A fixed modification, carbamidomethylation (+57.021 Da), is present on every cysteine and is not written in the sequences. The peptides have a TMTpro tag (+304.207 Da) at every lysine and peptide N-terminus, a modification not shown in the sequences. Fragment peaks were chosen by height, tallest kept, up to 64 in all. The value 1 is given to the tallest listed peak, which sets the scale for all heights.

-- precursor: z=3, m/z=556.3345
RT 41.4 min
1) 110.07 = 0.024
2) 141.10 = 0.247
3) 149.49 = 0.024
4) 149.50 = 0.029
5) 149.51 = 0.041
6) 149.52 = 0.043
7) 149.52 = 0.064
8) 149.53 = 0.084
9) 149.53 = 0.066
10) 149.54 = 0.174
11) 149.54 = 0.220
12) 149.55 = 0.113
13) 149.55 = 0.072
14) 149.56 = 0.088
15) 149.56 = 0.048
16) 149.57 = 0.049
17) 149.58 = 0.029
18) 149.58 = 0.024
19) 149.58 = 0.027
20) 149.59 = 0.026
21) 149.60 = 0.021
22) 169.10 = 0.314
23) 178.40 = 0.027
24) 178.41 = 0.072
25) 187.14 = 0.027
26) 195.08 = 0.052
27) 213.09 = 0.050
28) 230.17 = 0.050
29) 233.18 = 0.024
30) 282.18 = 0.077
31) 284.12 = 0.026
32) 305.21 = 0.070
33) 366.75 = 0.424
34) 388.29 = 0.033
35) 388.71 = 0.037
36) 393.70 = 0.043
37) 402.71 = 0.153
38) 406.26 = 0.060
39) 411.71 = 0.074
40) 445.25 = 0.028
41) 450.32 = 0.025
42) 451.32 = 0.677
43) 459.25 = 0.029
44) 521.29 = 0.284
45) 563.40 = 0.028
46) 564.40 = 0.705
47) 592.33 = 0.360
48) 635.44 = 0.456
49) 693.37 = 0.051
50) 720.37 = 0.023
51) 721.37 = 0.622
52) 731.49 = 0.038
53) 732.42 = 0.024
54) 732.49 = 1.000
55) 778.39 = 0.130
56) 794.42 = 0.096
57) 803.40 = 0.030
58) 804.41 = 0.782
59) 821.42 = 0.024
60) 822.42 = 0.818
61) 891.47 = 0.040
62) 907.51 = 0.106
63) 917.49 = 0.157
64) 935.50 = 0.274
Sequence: TDAETLPALK
Assignment confidence: confident
Modified residues: only the fixed ones; Formula: C62[13C]14H129N13[15N]4O23; Calculated mass: 1665.9798 Da; Cleavages seen: 9 of 9; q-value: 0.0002; From protein: Bifunctional 3'-phosphoadenosine 5'-phosphosulfate synthase 1 (PAPSS1, O43252); Protein positions: 249-258; Species: Homo sapiens
Peak identities: 141.10 -> internal-PA-CO, 169.10 -> internal-PA, 282.18 -> internal-LPA, 305.21 -> cleaved tag, 366.75 -> y4 2+, 406.26 -> b1, 451.32 -> y1, 521.29 -> b2, 564.40 -> y2, 592.33 -> b3, 635.44 -> y3, 693.37 -> a4, 721.37 -> b4, 732.49 -> y4, 794.42 -> a5, 804.41 -> b5-H2O, 822.42 -> b5, 907.51 -> a6, 917.49 -> b6-H2O, 935.50 -> b6

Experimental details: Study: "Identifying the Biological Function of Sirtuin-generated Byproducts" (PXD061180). Species of origin: Homo sapiens. Recorded for this sample: strain: HCT116; material: cell lysate; extract: soluble fraction after 48-58 °C heat gradient; multiplexed treatments: water control, O-acetyl-ADP-ribose, ADP-ribose, nicotinamide, NAD, AMP (1 mM each). Enzyme: trypsin. Spectra were recorded on Orbitrap Fusion Lumos using HCD fragmentation.